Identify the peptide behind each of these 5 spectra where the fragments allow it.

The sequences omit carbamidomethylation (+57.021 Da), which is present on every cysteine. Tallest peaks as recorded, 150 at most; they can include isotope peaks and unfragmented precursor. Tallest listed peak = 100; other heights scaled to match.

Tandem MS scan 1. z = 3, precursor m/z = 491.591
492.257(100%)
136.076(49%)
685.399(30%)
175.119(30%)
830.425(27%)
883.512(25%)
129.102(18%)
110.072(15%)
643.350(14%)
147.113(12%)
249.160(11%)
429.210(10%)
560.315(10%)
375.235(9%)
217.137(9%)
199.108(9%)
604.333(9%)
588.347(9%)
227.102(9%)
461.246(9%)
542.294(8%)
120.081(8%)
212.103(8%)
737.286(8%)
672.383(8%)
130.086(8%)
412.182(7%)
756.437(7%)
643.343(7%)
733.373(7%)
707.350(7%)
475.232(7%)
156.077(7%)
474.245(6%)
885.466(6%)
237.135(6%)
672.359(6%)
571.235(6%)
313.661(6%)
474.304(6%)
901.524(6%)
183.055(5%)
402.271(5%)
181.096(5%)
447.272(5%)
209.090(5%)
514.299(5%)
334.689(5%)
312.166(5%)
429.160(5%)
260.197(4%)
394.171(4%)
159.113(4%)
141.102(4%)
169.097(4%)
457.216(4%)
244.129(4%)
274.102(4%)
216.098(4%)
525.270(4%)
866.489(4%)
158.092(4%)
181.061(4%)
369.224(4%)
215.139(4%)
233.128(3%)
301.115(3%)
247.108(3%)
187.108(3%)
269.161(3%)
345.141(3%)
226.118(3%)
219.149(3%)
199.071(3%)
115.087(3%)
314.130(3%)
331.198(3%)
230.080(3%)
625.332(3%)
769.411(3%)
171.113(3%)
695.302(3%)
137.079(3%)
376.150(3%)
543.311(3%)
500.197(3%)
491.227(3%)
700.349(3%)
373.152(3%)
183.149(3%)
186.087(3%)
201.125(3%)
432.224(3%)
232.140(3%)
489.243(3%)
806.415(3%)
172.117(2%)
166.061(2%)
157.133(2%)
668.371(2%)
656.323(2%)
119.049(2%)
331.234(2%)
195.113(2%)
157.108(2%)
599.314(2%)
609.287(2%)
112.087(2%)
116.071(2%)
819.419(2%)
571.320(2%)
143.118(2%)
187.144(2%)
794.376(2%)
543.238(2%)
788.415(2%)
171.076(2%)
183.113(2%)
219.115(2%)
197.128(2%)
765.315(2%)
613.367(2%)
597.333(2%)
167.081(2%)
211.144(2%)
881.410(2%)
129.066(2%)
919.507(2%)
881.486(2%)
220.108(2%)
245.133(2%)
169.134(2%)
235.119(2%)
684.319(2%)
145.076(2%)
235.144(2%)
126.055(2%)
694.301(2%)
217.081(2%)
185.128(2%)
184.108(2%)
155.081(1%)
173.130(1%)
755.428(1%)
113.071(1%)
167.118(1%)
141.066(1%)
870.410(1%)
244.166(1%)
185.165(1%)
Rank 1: KDGQITPESDAALK [0.99]
Interpreted peaks: 147.11 -> y1 +K, 260.20 -> y2 +L, 331.23 -> y3 +A, 402.27 -> y4 +A, 604.33 -> y6 +SD, 733.37 -> y7 +E, 830.43 -> y8 +P, 244.13 -> b2 +KD, 429.21 -> b4 +GQ, 542.29 -> b5 +I, 643.34 -> b6 +T, 129.10 -> y1-18, 130.09 -> y1-17, 226.12 -> b2-18, 227.10 -> b2-17, 412.18 -> b4-17, 525.27 -> b5-17, 625.33 -> b6-18, 313.66 -> b6-17^2, 514.30 -> a5, 274.10 -> internal SDA, 301.12 -> internal DGQ, 345.14 -> internal SDAA, 429.16 -> internal PESD, 500.20 -> internal PESDA, 571.24 -> internal PESDAA

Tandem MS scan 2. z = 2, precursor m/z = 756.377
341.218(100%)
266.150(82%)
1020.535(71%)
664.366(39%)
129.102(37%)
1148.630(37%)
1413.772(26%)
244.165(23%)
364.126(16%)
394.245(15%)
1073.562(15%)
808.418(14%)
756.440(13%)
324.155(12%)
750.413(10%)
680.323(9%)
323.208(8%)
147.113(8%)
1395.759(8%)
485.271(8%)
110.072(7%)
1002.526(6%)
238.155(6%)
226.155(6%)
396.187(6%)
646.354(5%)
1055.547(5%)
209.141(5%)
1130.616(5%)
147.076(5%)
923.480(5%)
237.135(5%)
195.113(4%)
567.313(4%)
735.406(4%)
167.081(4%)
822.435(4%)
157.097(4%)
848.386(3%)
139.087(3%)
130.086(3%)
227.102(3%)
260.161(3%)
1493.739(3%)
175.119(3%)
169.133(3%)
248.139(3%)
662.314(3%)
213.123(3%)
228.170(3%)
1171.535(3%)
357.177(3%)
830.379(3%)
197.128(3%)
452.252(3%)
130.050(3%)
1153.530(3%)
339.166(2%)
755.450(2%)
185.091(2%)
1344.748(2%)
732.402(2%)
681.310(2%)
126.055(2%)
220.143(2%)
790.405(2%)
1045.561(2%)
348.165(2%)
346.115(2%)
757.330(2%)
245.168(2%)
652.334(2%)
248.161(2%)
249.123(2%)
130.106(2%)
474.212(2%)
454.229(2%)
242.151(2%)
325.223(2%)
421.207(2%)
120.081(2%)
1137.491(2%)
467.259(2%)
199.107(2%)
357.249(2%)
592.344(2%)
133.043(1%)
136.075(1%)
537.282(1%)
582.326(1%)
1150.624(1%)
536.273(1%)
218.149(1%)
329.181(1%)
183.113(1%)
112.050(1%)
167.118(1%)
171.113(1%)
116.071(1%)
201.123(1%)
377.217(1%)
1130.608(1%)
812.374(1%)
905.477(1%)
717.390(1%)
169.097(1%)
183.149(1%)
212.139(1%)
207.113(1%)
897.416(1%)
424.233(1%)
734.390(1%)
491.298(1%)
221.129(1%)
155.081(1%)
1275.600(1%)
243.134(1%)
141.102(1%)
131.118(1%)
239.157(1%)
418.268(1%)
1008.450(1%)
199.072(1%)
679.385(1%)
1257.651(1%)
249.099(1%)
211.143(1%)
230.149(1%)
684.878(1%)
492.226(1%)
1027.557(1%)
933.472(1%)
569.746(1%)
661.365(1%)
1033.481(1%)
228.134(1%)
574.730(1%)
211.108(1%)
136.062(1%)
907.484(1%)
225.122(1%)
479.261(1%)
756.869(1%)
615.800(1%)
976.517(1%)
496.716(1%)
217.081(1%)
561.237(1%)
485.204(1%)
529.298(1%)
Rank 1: S(+79.97)PVKPTSAPPEPPK [0.99]
Interpreted peaks: 147.11 -> y1 +K, 244.17 -> y2 +P, 341.22 -> y3 +P, 567.31 -> y5 +PE, 664.37 -> y6 +P, 735.41 -> y7 +A, 822.44 -> y8 +S, 923.48 -> y9 +T, 1020.54 -> y10 +P, 1148.63 -> y11 +K, 1344.75 -> y13 +PV, 364.13 -> b3 +S(+79.97)PV, 492.23 -> b4 +K, 848.39 -> b8, 1171.54 -> b11 +PPE, 129.10 -> y1-18, 130.09 -> y1-17, 226.16 -> y2-18, 323.21 -> y3-18, 452.25 -> y4-18, 646.35 -> y6-18, 717.39 -> y7-18, 905.48 -> y9-18, 1002.53 -> y10-18, 1130.62 -> y11-18, 167.08 -> b2-98, 266.15 -> b3-98, 346.12 -> b3-18, 394.25 -> b4-98, 474.21 -> b4-18, 491.30 -> b5-98, 592.34 -> b6-98, 750.41 -> b8-98, 830.38 -> b8-18, 424.23 -> b9-98^2, 1073.56 -> b11-98, 1153.53 -> b11-18, 537.28 -> b11-98^2, 141.10 -> internal AP-28, 167.12 -> internal PP-28, 169.10 -> internal AP, 169.13 -> internal PV-28, 171.11 -> internal PT-28, 195.11 -> internal PP, 197.13 -> internal PV, 199.11 -> internal PT, 227.10 -> internal PE, 228.17 -> internal VK, 324.16 -> internal PPE, 325.22 -> internal PVK, 357.18 -> internal PTSA, 421.21 -> internal PPEP, 454.23 -> internal PTSAP, 130.11 -> y1-18 isotope, 245.17 -> y2 isotope

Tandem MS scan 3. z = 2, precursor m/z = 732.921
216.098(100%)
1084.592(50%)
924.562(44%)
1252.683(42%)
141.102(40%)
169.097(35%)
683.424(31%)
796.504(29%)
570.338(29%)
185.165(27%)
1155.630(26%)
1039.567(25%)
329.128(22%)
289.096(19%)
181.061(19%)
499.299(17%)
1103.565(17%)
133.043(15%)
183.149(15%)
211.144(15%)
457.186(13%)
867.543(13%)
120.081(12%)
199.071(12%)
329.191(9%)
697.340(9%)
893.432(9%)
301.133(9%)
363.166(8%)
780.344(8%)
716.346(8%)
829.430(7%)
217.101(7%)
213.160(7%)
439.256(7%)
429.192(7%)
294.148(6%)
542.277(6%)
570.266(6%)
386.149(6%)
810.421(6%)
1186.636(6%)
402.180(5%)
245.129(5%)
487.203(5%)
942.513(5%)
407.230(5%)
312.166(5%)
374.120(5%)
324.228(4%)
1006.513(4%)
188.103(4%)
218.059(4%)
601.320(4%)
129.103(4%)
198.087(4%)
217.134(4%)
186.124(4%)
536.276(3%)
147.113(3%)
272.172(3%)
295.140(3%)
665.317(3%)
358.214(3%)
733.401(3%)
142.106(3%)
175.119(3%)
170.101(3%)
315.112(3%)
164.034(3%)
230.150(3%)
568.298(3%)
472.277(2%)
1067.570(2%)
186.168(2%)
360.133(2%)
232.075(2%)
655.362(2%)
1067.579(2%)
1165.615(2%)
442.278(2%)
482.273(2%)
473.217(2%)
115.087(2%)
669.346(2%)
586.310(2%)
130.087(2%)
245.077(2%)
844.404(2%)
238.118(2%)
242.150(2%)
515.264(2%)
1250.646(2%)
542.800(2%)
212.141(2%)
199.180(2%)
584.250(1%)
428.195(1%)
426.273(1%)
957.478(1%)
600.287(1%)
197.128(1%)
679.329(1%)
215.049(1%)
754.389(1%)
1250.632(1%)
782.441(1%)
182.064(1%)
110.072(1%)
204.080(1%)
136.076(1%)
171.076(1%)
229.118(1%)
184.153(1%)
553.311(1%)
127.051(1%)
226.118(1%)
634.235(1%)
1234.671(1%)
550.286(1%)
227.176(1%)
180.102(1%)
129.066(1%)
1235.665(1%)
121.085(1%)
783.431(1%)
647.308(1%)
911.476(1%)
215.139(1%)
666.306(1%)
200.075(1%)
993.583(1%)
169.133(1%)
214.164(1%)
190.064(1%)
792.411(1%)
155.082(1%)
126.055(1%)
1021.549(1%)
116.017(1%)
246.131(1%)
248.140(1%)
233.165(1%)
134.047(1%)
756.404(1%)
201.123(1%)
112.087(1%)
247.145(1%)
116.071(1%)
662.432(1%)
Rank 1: LVPACGALLAGLGPR [0.99]
Interpreted peaks: 175.12 -> y1 +R, 272.17 -> y2 +P, 329.19 -> y3 +G, 442.28 -> y4 +L, 499.30 -> y5 +G, 570.34 -> y6 +A, 683.42 -> y7 +L, 796.50 -> y8 +L, 867.54 -> y9 +A, 924.56 -> y10 +G, 1084.59 -> y11 +C, 542.80 -> y11^2, 1155.63 -> y12 +A, 1252.68 -> y13 +P, 213.16 -> b2 +LV, 312.17 -> y3-17, 482.27 -> y5-17, 553.31 -> y6-17, 1067.57 -> y11-17, 185.17 -> a2, 242.15 -> internal GAL, 289.10 -> internal ACG, 329.13 -> internal PAC, 360.13 -> internal ACGA, 386.15 -> internal PACG, 402.18 -> internal CGAL, 428.20 -> internal VPAC, 457.19 -> internal PACGA, 112.09 -> Imm-R-17, 133.04 -> Imm-C(cam), 134.05 -> Imm-C(cam) isotope, 186.17 -> a2 isotope, 214.16 -> b2 isotope

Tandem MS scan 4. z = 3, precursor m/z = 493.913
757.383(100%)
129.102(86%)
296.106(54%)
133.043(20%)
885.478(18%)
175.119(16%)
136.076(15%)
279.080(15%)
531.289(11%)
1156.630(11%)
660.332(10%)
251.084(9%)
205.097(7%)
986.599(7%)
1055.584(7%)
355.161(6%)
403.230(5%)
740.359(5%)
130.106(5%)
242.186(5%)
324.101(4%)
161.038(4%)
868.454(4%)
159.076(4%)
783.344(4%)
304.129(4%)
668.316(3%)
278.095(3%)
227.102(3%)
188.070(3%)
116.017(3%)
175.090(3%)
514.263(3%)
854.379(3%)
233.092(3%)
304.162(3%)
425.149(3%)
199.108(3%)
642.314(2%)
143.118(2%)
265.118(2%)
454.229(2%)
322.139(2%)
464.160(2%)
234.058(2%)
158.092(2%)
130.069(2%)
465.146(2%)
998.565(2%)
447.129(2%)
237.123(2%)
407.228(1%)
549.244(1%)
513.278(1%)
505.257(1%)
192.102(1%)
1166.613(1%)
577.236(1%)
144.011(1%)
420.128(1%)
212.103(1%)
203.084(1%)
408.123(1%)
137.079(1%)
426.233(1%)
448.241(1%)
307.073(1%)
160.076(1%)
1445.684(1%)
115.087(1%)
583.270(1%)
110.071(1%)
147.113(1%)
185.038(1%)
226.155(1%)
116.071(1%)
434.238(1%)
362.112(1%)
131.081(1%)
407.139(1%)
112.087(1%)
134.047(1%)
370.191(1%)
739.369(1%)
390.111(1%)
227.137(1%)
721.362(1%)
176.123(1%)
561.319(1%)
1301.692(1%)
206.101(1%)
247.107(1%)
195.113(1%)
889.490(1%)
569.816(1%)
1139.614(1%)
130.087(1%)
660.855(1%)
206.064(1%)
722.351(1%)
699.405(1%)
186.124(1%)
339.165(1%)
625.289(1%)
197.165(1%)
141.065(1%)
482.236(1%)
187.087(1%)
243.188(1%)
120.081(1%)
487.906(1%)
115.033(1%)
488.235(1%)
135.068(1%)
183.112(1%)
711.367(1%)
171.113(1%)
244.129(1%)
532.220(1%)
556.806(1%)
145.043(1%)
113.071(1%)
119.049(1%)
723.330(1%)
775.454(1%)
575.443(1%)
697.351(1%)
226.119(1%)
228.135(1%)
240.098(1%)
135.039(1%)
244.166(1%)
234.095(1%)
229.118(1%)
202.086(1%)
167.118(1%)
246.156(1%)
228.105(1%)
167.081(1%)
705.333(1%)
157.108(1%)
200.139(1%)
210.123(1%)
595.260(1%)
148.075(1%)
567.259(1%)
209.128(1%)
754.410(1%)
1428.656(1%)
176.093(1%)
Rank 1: CYTGLKPEQVER [0.99]
Interpreted peaks: 175.12 -> y1 +R, 304.16 -> y2 +E, 403.23 -> y3 +V, 531.29 -> y4 +Q, 660.33 -> y5 +E, 757.38 -> y6 +P, 885.48 -> y7 +K, 998.57 -> y8 +L, 1055.58 -> y9 +G, 1156.63 -> y10 +T, 324.10 -> b2 +CY, 425.15 -> b3 +T, 595.26 -> b5 +GL, 157.11 -> y1-18, 158.09 -> y1-17, 513.28 -> y4-18, 514.26 -> y4-17, 642.31 -> y5-18, 739.37 -> y6-18, 740.36 -> y6-17, 370.19 -> y6-18^2, 868.45 -> y7-17, 434.24 -> y7-18^2, 1139.61 -> y10-17, 569.82 -> y10-18^2, 1301.69 -> y11-18, 407.14 -> b3-18, 464.16 -> b4-18, 705.33 -> b6-18, 133.04 -> a1, 296.11 -> a2, 567.26 -> a5, 487.91 -> parent-18^3, 131.08 -> internal TG-28, 141.07 -> internal TG-18, 143.12 -> internal GL-28, 159.08 -> internal TG, 171.11 -> internal GL, 199.11 -> internal PE-28, 200.14 -> internal QV-28, 226.16 -> internal KP, 227.10 -> internal PE, 228.14 -> internal QV, 229.12 -> internal VE, 237.12 -> internal YT-28, 242.19 -> internal LK, 247.11 -> internal YT-18, 265.12 -> internal YT, 304.13 -> internal YTG-18, 322.14 -> internal YTG, 355.16 -> internal PEQ, 454.23 -> internal PEQV, 583.27 -> internal PEQVE, 112.09 -> Imm-R-17, 136.08 -> Imm-Y, 134.05 -> a1 isotope, 137.08 -> Imm-Y isotope, 176.12 -> y1 isotope, 228.11 -> internal PE isotope, 243.19 -> internal LK isotope, 488.24 -> parent-18^3 isotope

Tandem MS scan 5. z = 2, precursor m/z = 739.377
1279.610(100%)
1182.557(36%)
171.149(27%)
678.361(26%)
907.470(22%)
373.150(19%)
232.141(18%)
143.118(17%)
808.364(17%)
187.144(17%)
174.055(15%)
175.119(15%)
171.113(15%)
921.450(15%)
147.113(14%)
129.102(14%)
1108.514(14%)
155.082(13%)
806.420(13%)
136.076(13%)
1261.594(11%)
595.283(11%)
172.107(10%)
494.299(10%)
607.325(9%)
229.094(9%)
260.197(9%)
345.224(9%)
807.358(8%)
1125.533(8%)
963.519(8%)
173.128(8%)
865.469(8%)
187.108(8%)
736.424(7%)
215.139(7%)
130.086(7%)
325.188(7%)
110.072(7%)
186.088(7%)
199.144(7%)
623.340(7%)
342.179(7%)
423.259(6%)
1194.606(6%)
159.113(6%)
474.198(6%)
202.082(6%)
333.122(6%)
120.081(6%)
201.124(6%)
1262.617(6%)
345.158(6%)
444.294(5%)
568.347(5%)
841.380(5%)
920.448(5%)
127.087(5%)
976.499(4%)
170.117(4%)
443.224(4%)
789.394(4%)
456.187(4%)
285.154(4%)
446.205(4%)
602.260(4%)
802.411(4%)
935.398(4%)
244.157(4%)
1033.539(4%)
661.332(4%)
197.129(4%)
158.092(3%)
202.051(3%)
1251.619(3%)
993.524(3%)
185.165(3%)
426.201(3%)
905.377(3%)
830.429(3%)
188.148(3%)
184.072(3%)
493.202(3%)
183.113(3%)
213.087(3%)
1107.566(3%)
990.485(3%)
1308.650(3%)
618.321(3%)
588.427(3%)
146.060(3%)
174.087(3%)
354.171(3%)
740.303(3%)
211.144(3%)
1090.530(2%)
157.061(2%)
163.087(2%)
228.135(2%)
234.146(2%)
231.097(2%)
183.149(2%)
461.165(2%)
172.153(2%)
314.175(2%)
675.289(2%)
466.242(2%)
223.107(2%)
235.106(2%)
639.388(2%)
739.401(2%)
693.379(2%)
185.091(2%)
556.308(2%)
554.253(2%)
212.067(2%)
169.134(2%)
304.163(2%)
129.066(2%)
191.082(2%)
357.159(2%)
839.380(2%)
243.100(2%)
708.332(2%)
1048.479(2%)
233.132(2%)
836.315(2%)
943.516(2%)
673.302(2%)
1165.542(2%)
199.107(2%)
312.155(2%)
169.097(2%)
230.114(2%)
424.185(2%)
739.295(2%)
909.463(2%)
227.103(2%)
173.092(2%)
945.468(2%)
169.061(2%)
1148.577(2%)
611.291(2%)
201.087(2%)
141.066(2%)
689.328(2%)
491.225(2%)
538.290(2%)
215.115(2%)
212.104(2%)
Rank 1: TINNILPDEYQR as its M+2 isotope [0.25]; alternatively TINNLLPDEYQR as its M+2 isotope [0.25]
The I/L forms fit the peaks equally well.
Interpreted peaks for the first candidate: 175.12 -> y1 +R, 466.24 -> y3 +YQ, 595.28 -> y4 +E, 807.36 -> y6 +PD, 920.45 -> y7 +L, 1033.54 -> y8 +I, 215.14 -> b2 +TI, 443.22 -> b4 +NN, 556.31 -> b5 +I, 158.09 -> y1-17, 197.13 -> b2-18, 312.16 -> b3-17, 426.20 -> b4-17, 187.14 -> a2, 136.08 -> Imm-Y, 188.15 -> a2 isotope, 808.36 -> y6 isotope, 921.45 -> y7 isotope

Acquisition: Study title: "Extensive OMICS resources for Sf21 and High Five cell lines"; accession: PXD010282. The study covers Spodoptera frugiperda and Trichoplusia ni. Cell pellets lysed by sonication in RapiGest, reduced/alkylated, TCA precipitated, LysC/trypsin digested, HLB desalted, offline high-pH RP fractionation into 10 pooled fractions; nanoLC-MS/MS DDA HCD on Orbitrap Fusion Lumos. Digestion enzyme: trypsin. The software merged each recognised isotope cluster into one peak at charge 1.